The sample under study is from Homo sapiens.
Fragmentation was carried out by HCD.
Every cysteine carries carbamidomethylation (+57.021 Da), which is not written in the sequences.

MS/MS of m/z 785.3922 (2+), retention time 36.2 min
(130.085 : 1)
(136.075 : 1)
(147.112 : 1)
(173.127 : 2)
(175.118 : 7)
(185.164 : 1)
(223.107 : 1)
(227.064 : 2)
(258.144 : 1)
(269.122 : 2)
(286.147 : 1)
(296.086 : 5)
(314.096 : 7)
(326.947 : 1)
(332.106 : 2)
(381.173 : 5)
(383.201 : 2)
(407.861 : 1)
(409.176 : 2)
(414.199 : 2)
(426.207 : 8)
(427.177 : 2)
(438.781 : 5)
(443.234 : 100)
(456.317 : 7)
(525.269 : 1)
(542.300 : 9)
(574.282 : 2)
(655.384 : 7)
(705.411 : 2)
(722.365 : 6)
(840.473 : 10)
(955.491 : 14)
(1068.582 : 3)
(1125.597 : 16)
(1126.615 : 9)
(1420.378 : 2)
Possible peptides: {"EDSIGIDGQLVPGNR": "99%"}
Molecular formula: C65H108N20O25
Calculated monoisotopic mass: 1568.7794 Da
Precursor mass error: -6.1 ppm
Matched intensity: 77%
Protein: Rho GTPase-activating protein 36 (ARHGAP36, Q6ZRI8)
Residues: 359-373
Organism: Homo sapiens
Precursor neutral mass: 1568.770 Da
Order not shown by the fragments: E1-S3, G8-Q9, P12-N14
Fragment annotation: 175.118: y1 | 227.064: b2-H2O | 258.144: int. SIG | 269.122: int. PGN | 314.096: b3-H2O | 332.106: b3 | 414.199: int. IDGQ | 426.207: y4-NH3 | 427.177: b4-H2O | 443.234: y4 | 525.269: y5-NH3 | 542.300: y5 | 655.384: y6 | 840.473: y8 | 955.491: y9 | 1068.582: y10 | 1125.597: y11